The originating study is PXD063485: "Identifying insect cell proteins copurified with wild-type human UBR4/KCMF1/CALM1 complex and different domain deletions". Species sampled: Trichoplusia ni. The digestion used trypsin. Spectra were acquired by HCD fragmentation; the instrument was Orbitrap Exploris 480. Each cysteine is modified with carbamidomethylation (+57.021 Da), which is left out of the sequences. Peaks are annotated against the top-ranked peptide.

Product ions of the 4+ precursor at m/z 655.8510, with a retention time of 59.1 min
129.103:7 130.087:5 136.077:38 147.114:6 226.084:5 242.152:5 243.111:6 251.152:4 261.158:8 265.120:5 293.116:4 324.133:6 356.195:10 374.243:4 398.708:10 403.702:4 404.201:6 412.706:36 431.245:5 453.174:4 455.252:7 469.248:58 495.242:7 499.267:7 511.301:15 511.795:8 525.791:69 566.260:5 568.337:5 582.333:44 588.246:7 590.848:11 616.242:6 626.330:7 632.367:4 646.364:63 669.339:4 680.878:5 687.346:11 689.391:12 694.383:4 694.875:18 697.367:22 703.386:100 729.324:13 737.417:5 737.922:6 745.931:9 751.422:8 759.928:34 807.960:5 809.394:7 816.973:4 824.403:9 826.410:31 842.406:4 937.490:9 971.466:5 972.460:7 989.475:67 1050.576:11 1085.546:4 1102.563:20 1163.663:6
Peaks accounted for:
y1-H2O+	129.103
y1-NH3+	130.087
imm(Y)	136.077
y1+	147.114
int. LQ	242.152
int. QN	243.111
int. HL	251.152
y2+	261.158
int. YE-CO	265.120
int. YE	293.116
int. ADH	324.133
int. LQN	356.195
y3+	374.243
b7-H2O++	403.702
b7++	412.706
b11+++	431.245
int. EADH	453.174
b8++	469.248
y8++	495.242
b4+	499.267
y4+	511.301
b9++	525.791
b10++	582.333
y5+	626.330
b11++	646.364
b6-H2O+	669.339
b6+	687.346
b12-H2O++	694.383
b12-NH3++	694.875
y6+	697.367
b12++	703.386
b13++	759.928
b14-NH3++	807.960
b7+	824.403
y7+	826.410
b8+	937.490
y8-H2O+	971.466
y8+	989.475
b9+	1050.576
y9+	1102.563
b10+	1163.663
Leading candidate: QRVDSTHLLLQNLLYEADHLNK [high]
Formula: C115H186N34O36
Intensity explained: 83%
Source protein: THO complex subunit 5 homolog (LOC113499002, A0A7E5W3A9)
Protein positions: 119-140
Stretches of unproven order: Q1-D4, S5-T6